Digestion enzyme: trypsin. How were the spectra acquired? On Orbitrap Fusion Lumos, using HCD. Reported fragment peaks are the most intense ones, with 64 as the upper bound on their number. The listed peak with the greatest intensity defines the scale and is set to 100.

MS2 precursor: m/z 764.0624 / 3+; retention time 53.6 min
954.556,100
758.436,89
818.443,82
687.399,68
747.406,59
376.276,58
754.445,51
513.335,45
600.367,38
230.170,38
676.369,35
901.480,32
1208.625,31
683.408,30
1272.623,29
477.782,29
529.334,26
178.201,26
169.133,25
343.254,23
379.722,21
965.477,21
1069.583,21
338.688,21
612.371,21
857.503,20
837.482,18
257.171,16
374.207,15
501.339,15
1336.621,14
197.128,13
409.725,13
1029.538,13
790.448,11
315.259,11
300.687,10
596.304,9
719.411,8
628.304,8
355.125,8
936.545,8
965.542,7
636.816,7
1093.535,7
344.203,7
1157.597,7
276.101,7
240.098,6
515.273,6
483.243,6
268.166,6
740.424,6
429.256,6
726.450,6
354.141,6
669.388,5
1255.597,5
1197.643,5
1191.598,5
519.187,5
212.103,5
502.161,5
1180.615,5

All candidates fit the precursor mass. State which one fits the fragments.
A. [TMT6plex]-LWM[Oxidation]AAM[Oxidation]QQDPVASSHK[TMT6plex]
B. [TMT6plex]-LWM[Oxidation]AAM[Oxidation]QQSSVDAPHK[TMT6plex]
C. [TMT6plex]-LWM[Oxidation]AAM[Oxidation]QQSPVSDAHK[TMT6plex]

A, sequence [TMT6plex]-LWM[Oxidation]AAM[Oxidation]QQDPVASSHK[TMT6plex]. Matched ions (b and y): 23 for A, 12 for B and 12 for C.

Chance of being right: 99%
Peak assignments: y7+ 954.556, y5+ 758.436, b5+ 818.443, y4+ 687.399, b4+ 747.406, y1+ 376.276, b5-CH4SO+ 754.445, y2+ 513.335, y3+ 600.367, tag ion 230.170, b3+ 676.369, b6-CH4SO+ 901.480, b4-CH4SO+ 683.408, b9-CH4SO+ 1272.623, y7++ 477.782, b2+ 529.334, int(PV-CO) 169.133, b1+ 343.254, y5++ 379.722, b6+ 965.477, y8+ 1069.583, b3-CH4SO+ 612.371, y6+ 857.503, y2++ 257.171, a2+ 501.339, b9+ 1336.621, int(PV) 197.128, b7-CH4SO+ 1029.538, a5+ 790.448, a1+ 315.259, y3++ 300.687, a4+ 719.411, y7-H2O+ 936.545, b7+ 1093.535, y4++ 344.203, b8-CH4SO+ 1157.597, int(M[Oxidation]Q) 276.101, int(PVA) 268.166, y5-H2O+ 740.424, y6++ 429.256, y4-H2O+ 669.388, y9+ 1197.643, int(M[Oxidation]QQD) 519.187, y9-NH3+ 1180.615